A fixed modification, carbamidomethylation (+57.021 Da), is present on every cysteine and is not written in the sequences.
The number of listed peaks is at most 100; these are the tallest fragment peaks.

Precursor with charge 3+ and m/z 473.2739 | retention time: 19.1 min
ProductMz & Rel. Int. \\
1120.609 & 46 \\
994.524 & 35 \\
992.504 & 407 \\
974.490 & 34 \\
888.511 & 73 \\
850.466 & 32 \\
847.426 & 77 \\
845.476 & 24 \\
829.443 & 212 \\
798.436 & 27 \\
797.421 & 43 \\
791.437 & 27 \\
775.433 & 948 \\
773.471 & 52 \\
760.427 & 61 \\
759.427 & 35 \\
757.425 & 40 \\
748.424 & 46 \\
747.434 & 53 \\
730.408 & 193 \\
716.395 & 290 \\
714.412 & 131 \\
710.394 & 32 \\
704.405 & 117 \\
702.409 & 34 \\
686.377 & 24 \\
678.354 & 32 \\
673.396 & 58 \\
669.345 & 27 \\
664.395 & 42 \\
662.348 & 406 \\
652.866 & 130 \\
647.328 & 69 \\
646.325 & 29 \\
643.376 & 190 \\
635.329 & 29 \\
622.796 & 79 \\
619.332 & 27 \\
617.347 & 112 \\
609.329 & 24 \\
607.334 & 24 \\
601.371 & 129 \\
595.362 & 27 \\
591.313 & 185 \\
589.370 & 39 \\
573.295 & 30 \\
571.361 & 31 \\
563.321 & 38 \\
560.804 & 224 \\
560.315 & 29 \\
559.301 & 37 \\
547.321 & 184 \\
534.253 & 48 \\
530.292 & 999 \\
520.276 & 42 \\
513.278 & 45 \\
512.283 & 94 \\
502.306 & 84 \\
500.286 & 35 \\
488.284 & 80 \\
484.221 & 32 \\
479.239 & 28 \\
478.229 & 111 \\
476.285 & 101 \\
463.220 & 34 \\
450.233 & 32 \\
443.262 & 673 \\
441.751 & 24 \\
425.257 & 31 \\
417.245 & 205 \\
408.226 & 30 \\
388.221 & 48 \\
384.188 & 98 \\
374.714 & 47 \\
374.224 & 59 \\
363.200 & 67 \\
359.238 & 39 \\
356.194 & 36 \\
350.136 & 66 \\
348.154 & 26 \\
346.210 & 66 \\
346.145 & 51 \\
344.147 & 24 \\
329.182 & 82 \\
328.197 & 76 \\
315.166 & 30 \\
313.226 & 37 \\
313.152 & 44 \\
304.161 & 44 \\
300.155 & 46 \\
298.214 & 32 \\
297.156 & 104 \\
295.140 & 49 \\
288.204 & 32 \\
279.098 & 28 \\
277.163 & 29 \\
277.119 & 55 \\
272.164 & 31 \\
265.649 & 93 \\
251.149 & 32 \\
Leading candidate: LALKYDAISPQAK, 99%
Modifications: none; Molecular formula: C65H108N16O19; Precursor mass error: +1.6 ppm; Share of listed intensity explained: 61%; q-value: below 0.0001; Organism: Myxococcus xanthus; Order taken from the database: Q11-K13
What each peak is:
* 265.649 = y5²⁺
* 279.098 = int. YD
* 295.140 = int. SPQ-H2O
* 297.156 = int. PQA
* 298.214 = b3
* 300.155 = int. DAI
* 313.152 = int. SPQ
* 313.226 = int. ALK
* 328.197 = y3-H2O
* 329.182 = y3-NH3
* 346.210 = y3
* 350.136 = int. YDA
* 384.188 = int. SPQA
* 388.221 = b7²⁺
* 443.262 = y4
* 463.220 = int. YDAI
* 476.285 = int. ALKY
* 478.229 = int. KYDA
* 488.284 = b9²⁺
* 512.283 = y5-H2O
* 520.276 = int. LKYD
* 530.292 = y5
* 560.804 = y10²⁺
* 571.361 = b5-H2O
* 589.370 = b5
* 617.347 = y11²⁺
* 643.376 = y6
* 652.866 = y12²⁺
* 686.377 = b6-H2O
* 704.405 = b6
* 714.412 = y7
* 757.425 = b7-H2O
* 775.433 = b7
* 829.443 = y8
* 888.511 = b8
* 974.490 = y9-H2O
* 992.504 = y9
* 1120.609 = y10
Probably co-isolated: DVELEAIR/2 at m/z 472.76, with y2 288.204, b3 344.147, y3 359.238, y5 601.371, y6 730.408

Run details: The sample material stems from Myxococcus xanthus. Enzyme used for proteolysis: trypsin. Fragmentation was carried out by HCD, with Orbitrap Exploris 480 as the instrument.